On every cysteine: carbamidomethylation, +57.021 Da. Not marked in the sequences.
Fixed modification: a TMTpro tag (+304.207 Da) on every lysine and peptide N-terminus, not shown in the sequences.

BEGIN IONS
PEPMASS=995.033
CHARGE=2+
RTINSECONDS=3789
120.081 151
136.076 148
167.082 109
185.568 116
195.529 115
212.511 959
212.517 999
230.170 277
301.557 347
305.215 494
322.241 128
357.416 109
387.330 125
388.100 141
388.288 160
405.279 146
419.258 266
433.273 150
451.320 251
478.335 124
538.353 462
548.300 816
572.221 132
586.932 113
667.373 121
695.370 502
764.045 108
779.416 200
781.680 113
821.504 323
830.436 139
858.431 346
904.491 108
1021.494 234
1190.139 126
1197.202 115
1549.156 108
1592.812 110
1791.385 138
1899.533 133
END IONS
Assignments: 451.320 (y1); 538.353 (y2); 821.504 (y5); 433.273 (b1); 548.300 (b2); 695.370 (b3); 858.431 (b4); 1021.494 (b5); 405.279 (a1); 667.373 (a3); 830.436 (a4); 120.081 (F immonium); 136.076 (Y immonium); 305.215 (intact tag)
Peptide call: QDFYYFPSVSK
How sure: very strong
Molecular formula: C83[13C]14H139N15[15N]4O25; Matched intensity: 44%; Source protein: Metallophosphoesterase domain containing 1 (Mpped1, A0ABK0L833); Organism: Rattus norvegicus; Observed mass: 1988.051 Da

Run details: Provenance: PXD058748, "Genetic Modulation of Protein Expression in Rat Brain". Material from Rattus norvegicus was analysed. The sample: material: whole brain. Digestion enzyme: trypsin. Instrument: Orbitrap Fusion, HCD.